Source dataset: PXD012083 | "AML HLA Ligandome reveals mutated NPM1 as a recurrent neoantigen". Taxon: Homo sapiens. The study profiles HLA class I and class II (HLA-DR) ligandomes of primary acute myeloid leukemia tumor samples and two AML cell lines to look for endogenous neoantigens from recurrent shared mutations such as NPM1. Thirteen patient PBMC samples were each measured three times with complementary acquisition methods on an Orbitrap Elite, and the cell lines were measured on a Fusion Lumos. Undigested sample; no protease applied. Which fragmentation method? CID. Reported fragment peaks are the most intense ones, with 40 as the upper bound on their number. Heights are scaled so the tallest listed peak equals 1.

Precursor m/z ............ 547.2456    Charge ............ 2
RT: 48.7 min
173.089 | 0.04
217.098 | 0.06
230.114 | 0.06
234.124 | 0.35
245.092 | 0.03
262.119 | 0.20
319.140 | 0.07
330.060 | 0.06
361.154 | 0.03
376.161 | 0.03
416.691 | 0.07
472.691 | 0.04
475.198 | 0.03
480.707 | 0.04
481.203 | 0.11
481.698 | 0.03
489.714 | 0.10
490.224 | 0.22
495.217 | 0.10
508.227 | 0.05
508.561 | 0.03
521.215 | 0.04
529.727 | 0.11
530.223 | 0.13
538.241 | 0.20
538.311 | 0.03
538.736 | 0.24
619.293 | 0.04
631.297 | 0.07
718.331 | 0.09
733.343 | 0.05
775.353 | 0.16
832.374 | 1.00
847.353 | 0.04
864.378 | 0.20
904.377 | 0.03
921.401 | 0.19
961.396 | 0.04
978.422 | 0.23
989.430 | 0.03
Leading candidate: NFGGSRNMGGP (confidence 99%)
Modified residues: none
Elemental formula: C44H68N16O15S
Order taken from the database: none
Fragment annotation: {"230.114": "y3", "361.154": "y4", "475.198": "y5", "631.297": "y6", "718.331": "y7", "775.353": "y8", "832.374": "y9", "416.691": "y9 2+", "490.224": "y10 2+", "262.119": "b2", "319.140": "b3", "376.161": "b4", "619.293": "b6", "733.343": "b7", "864.378": "b8", "921.401": "b9", "978.422": "b10", "489.714": "b10 2+", "245.092": "b2-NH3", "847.353": "b8-NH3", "904.377": "b9-NH3", "961.396": "b10-NH3", "480.707": "b10-H2O 2+", "481.203": "b10-NH3 2+", "234.124": "a2", "538.241": "prec-H2O 2+", "538.736": "prec-NH3 2+"}